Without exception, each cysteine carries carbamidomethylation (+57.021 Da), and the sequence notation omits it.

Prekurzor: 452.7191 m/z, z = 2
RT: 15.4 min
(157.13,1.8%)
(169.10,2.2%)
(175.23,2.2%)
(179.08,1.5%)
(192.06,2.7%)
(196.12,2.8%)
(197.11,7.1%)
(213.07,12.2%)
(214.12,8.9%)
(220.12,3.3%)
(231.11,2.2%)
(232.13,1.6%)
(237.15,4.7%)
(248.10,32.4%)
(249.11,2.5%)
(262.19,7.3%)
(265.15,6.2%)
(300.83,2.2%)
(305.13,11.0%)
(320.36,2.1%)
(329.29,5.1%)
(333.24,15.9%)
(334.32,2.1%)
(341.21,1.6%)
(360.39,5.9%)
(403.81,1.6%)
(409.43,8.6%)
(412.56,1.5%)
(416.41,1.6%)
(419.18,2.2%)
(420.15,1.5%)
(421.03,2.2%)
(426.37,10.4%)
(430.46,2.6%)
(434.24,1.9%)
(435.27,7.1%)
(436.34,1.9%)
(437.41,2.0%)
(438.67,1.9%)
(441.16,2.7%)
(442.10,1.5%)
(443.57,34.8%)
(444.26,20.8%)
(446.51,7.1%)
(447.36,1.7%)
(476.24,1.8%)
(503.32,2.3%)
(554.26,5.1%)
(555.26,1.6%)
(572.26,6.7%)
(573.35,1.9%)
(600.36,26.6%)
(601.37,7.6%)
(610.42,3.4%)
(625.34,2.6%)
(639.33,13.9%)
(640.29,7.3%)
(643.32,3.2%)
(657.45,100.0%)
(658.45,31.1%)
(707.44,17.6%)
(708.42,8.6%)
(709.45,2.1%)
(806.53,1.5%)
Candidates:
1) SCGPGLASR, probability 99%
Modifications: only the fixed ones
Theoretical neutral mass: 903.4233 Da
Intensity explained: 65%
Observed mass: 903.424 Da
Residues the ladder does not order: G5-L6
Assigned peaks: y1 175.23; a2 220.12; b2 248.10; y2 262.19; y6²⁺ 300.83; b3 305.13; y7²⁺ 329.29; y3 333.24; y8²⁺ 409.43; b5-H2O 441.16; precursor-H2O²⁺ 443.57; y5 503.32; b6-H2O 554.26; b6-H2O M+1 555.26; b6 572.26; b6 M+1 573.35; y6 600.36; y6 M+1 601.37; b7-H2O 625.34; y7-H2O 639.33; b7 643.32; y7 657.45; y7 M+1 658.45

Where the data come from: Recorded for this sample: run type: standard; material: synthetic tryptic peptide pool. MS instrument: Orbitrap Fusion ETD | fragmentation: CID. Fragments were measured at unit resolution, so match them within 0.5 m/z. Material: synthetic peptides.